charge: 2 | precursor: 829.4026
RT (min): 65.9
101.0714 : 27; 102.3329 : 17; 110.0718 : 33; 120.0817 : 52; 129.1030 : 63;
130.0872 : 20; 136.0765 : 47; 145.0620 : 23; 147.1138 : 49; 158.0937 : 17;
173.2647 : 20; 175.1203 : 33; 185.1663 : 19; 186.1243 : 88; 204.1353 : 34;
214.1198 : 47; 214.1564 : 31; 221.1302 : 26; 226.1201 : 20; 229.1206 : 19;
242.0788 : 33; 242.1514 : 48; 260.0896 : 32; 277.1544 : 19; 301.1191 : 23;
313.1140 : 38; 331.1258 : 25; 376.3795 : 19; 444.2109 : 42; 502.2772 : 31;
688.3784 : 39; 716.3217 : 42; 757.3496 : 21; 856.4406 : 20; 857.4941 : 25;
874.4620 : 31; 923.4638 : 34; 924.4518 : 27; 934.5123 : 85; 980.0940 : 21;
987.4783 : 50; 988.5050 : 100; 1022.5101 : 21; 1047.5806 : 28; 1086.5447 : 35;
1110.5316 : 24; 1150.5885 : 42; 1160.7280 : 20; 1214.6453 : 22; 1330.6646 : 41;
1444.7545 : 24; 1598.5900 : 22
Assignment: DGSALQVMSNM(ox)LTFK, very likely or DGSALQVM(ox)SNMLTFK, long shot
Too few site-determining ions to place the modification firmly.
Modified residues: oxidation on M11; Formula: C70H116N18O24S2; Calculated monoisotopic mass: 1656.7851 Da; Precursor mass error: +3.3 ppm; Matched intensity: 30%; Bond coverage: 7 of 14; Protein match: Presequence protease, mitochondrial (CYM1, P32898); Position in protein: 829-843; Neutral mass: 1656.791 Da
Labelled peaks, assuming the first:
101.0714: imm Q
120.0817: imm F
129.1030: y1-18
130.0872: y1-17
145.0620: a2
147.1138: y1
242.0788: b3-18
260.0896: b3
277.1544: y2-17
313.1140: b4-18
331.1258: b4
444.2109: b5
856.4406: y7
987.4783: y8
1086.5447: y9
Probable co-eluting peptide: NVLDNLNWSVVNNR/2 at m/z 828.93, with y1 175.1203, b2 214.1198, y4 502.2772, y6 688.3784, y7 874.4620, y8 988.5050, y11 1330.6646

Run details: The sample derives from Saccharomyces cerevisiae. The sample: material: mitochondria; genotype: fmp40 deletion; method: Orbitrap Exploris 480, DDA positive mode. Proteins were subjected to digestion with trypsin. Dissociation method: HCD.